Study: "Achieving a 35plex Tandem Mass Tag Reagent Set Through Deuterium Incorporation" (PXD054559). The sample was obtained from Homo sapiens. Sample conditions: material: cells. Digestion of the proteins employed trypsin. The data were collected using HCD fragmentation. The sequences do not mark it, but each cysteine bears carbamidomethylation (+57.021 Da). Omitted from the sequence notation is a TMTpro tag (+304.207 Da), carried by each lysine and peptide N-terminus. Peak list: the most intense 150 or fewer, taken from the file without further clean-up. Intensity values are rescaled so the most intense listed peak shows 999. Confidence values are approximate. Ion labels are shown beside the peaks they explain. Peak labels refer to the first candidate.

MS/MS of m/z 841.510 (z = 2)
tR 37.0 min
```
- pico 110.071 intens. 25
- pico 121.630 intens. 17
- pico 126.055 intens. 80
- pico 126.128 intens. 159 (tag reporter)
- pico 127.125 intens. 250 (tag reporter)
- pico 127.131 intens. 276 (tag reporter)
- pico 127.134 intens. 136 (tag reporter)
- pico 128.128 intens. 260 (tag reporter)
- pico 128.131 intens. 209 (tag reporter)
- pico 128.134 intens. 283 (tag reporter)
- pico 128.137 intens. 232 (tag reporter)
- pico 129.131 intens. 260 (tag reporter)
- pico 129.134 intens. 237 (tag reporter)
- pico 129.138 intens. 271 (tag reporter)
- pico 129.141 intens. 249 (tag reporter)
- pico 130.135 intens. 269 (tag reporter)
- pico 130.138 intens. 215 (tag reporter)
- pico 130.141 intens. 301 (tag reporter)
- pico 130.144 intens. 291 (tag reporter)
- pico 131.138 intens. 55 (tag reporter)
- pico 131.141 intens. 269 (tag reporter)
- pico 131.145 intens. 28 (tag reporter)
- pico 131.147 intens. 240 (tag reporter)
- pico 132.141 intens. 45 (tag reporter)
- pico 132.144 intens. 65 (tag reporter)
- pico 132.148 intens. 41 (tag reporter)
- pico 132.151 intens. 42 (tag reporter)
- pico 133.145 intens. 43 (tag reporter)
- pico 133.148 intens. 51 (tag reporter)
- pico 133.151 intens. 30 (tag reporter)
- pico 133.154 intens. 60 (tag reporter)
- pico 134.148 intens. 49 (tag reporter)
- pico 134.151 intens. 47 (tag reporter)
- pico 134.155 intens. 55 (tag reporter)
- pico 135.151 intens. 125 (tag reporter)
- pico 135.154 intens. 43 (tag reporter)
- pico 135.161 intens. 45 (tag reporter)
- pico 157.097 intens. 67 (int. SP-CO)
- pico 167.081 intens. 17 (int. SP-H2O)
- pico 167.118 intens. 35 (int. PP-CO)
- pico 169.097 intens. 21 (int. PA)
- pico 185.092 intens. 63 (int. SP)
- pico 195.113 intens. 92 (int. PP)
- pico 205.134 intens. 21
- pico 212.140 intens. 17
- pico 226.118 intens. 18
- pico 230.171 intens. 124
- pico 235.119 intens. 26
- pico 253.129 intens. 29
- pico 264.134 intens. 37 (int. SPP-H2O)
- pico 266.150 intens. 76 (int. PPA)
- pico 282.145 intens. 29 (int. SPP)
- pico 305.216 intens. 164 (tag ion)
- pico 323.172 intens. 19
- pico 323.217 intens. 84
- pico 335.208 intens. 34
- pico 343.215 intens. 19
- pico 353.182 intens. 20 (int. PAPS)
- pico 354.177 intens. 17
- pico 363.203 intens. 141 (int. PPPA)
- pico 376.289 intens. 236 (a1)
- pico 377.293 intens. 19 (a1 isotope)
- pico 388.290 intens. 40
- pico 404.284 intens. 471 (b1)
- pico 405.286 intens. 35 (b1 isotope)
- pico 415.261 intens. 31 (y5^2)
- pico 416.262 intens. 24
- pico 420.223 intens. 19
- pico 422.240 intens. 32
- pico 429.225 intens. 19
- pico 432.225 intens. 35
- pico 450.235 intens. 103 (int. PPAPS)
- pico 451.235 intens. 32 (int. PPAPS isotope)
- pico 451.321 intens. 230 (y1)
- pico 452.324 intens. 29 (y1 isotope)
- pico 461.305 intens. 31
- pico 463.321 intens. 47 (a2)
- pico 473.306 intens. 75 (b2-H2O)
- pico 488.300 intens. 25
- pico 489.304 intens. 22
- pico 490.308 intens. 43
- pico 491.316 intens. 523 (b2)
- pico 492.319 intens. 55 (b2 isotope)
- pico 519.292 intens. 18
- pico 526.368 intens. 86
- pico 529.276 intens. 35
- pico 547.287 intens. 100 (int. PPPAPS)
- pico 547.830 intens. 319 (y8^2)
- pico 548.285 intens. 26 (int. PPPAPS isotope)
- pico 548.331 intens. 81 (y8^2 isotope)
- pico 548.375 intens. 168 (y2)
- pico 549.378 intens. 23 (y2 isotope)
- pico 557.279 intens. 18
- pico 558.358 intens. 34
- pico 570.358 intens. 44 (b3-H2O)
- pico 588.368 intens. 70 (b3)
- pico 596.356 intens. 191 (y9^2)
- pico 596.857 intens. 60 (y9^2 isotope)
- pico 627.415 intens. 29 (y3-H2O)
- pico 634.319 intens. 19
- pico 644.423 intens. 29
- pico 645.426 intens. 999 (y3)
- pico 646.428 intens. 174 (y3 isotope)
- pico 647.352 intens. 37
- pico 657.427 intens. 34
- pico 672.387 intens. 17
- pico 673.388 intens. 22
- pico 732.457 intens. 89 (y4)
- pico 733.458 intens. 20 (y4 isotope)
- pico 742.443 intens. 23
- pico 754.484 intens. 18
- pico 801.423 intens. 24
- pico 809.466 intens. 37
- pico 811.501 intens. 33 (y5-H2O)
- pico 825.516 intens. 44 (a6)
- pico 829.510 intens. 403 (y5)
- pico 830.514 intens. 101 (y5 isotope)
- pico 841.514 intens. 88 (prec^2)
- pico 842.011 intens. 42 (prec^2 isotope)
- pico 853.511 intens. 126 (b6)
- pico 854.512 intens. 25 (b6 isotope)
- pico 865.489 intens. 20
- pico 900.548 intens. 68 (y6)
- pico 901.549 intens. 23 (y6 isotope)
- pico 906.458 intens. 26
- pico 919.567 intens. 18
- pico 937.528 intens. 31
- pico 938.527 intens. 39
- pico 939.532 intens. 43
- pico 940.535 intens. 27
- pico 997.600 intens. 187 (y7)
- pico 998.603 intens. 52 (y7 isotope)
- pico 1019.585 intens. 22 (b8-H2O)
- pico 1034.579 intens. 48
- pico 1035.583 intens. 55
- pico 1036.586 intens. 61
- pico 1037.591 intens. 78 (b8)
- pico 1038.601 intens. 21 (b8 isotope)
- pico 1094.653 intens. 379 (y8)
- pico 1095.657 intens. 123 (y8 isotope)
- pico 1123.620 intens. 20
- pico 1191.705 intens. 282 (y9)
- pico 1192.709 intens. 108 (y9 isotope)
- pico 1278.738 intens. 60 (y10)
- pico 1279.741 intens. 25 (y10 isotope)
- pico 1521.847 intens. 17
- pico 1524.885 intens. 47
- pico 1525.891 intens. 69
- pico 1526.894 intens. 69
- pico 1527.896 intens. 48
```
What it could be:
#1 VSPPPAPSPPK - 0.99
Monoisotopic mass: 1681.0060 Da | Matched intensity: 87% | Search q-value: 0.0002 | Protein match: Insulin receptor substrate 4 (IRS4, O14654) | Protein positions: 750-760 | Species: Homo sapiens | Order not shown by the fragments: none